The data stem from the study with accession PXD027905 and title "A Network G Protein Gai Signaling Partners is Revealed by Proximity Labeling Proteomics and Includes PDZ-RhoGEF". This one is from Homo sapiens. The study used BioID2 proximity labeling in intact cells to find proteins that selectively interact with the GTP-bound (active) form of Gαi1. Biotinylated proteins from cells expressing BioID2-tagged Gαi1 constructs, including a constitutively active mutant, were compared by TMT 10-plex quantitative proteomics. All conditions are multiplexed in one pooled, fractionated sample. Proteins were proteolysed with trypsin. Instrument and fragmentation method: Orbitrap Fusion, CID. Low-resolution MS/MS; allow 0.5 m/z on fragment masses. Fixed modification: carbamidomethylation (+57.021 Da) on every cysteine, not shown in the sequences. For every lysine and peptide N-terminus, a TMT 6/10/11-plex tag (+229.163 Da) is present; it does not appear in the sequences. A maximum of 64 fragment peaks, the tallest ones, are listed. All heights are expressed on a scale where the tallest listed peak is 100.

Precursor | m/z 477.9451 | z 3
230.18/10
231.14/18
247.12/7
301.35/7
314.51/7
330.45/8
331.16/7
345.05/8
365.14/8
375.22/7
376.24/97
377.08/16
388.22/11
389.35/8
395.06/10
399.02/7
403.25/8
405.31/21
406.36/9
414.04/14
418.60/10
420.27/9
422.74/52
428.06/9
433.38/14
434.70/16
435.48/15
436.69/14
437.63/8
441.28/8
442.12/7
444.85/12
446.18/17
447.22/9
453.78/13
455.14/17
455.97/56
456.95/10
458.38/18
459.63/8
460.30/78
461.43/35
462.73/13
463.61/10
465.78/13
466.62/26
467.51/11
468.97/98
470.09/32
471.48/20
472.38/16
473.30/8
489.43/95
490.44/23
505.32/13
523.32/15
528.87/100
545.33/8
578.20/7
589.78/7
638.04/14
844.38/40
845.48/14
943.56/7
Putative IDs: {"NEANADVLK": 0.99}
Mods: only the fixed ones
Formula: C56[13C]8H108N14[15N]2O20
Error: -0.0 ppm
Intensity explained: 37%
Cleavages seen: 6 of 8
Organism: Homo sapiens
Fragment assignments:
528.87 → b8^2
376.24 → y1
489.43 → y2
422.74 → b6^2
844.38 → b6
490.44 → y2+i
455.14 → b2-18
377.08 → y1+i
845.48 → b6+i
444.85 → y6^2
388.22 → y5^2
365.14 → b5^2
943.56 → b7